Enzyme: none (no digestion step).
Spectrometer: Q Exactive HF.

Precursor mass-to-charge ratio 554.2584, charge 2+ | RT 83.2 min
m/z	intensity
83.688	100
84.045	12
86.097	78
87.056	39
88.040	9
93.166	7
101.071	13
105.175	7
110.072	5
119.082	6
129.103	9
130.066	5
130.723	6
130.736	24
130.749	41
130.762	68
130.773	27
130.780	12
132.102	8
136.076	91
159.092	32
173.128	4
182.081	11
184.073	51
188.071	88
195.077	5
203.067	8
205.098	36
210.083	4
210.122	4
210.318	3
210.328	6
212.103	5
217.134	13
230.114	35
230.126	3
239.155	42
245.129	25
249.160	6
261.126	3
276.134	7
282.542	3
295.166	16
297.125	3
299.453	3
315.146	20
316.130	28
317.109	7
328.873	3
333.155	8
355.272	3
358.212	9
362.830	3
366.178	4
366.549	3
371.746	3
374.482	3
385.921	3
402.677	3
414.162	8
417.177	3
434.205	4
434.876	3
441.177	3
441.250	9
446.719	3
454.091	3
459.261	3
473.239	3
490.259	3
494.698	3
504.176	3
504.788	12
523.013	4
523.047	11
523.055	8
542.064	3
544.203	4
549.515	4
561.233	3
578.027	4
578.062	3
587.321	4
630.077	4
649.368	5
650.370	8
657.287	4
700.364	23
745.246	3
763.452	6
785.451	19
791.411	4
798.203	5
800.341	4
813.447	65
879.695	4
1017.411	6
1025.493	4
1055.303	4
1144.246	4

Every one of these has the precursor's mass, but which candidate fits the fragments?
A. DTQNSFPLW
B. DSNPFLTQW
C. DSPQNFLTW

B
b and y ions matched in the spectrum: 1 for A, 8 for B and 2 for C.

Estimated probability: 0.99
Interpreted peaks:
205.098,y1
333.155,y2
434.205,y3
791.411,y6
203.067,b2
317.109,b3
414.162,b4
561.233,b5
315.146,y2-H2O
316.130,y2-NH3
417.177,y3-NH3
544.203,b5-NH3
657.287,b6-NH3
88.040,a1
84.045,imm. Q-NH3
86.097,imm. L/I
87.056,imm. N
101.071,imm. Q
159.092,imm. W